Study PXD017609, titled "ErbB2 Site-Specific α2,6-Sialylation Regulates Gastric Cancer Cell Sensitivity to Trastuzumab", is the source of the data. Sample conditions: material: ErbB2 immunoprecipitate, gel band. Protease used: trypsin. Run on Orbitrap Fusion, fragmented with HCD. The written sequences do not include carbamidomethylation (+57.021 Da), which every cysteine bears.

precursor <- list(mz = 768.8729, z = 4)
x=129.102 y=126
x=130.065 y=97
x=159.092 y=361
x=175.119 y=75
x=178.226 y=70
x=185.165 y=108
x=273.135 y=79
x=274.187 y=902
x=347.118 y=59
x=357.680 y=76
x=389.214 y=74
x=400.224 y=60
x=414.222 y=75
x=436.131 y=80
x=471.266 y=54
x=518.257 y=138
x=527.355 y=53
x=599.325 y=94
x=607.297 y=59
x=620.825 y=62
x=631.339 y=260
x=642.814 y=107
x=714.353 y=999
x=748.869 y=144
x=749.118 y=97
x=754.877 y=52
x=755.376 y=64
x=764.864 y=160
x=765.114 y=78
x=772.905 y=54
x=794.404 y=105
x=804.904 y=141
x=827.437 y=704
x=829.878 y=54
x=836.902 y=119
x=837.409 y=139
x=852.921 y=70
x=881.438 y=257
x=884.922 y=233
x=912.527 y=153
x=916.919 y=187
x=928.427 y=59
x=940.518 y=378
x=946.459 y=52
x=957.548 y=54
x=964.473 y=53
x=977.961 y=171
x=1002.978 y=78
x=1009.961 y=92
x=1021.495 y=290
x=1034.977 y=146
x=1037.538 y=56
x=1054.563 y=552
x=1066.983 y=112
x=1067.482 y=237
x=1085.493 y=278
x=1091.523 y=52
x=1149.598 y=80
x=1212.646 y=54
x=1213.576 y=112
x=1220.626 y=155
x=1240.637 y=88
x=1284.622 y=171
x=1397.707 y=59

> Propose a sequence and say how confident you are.
GRLGSQDLLNWCM(ox)QIAKGM(ox)SYLEDVR (0.99)

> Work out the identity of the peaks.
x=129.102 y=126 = unassigned
x=130.065 y=97 = unassigned
x=159.092 y=361 = Imm-W
x=175.119 y=75 = y1
x=178.226 y=70 = unassigned
x=185.165 y=108 = unassigned
x=273.135 y=79 = unassigned
x=274.187 y=902 = y2
x=347.118 y=59 = int. WC
x=357.680 y=76 = b7^2
x=389.214 y=74 = y3
x=400.224 y=60 = unassigned
x=414.222 y=75 = b8^2
x=436.131 y=80 = int. CM(ox)Q
x=471.266 y=54 = b5
x=518.257 y=138 = y4
x=527.355 y=53 = unassigned
x=599.325 y=94 = b6
x=607.297 y=59 = y10^2
x=620.825 y=62 = b11^2
x=631.339 y=260 = y5
x=642.814 y=107 = y11^2
x=714.353 y=999 = b7
x=748.869 y=144 = unassigned
x=749.118 y=97 = unassigned
x=754.877 y=52 = y13-NH3^2
x=755.376 y=64 = y13-NH3^2 M+1
x=764.864 y=160 = unassigned
x=765.114 y=78 = unassigned
x=772.905 y=54 = unassigned
x=794.404 y=105 = y6
x=804.904 y=141 = y14-CH4SO^2
x=827.437 y=704 = b8
x=829.878 y=54 = b14-NH3^2
x=836.902 y=119 = y14^2
x=837.409 y=139 = y14^2 M+1
x=852.921 y=70 = unassigned
x=881.438 y=257 = y7
x=884.922 y=233 = y15-CH4SO^2
x=912.527 y=153 = a9
x=916.919 y=187 = y15^2
x=928.427 y=59 = unassigned
x=940.518 y=378 = b9
x=946.459 y=52 = unassigned
x=957.548 y=54 = unassigned
x=964.473 y=53 = y8-CH4SO
x=977.961 y=171 = y16-CH4SO^2
x=1002.978 y=78 = unassigned
x=1009.961 y=92 = y16^2
x=1021.495 y=290 = y9-CH4SO
x=1034.977 y=146 = y17-CH4SO^2
x=1037.538 y=56 = b10-NH3
x=1054.563 y=552 = b10
x=1066.983 y=112 = y17^2
x=1067.482 y=237 = y9-H2O
x=1085.493 y=278 = y9
x=1091.523 y=52 = unassigned
x=1149.598 y=80 = unassigned
x=1212.646 y=54 = a11
x=1213.576 y=112 = y10
x=1220.626 y=155 = y11-CH4SO
x=1240.637 y=88 = b11
x=1284.622 y=171 = y11
x=1397.707 y=59 = y12

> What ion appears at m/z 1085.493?
m/z 1085.493 is y9: the last 9 residues (GMSYLEDVR), charge 1+.

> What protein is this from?
Receptor tyrosine-protein kinase erbB-2 (ERBB2, P04626), residues 815 to 840.

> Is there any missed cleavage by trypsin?
Yes, 2: after R2 and K17.

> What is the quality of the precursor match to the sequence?
From the calculated m/z, 768.8730, an error of -0.1 ppm follows.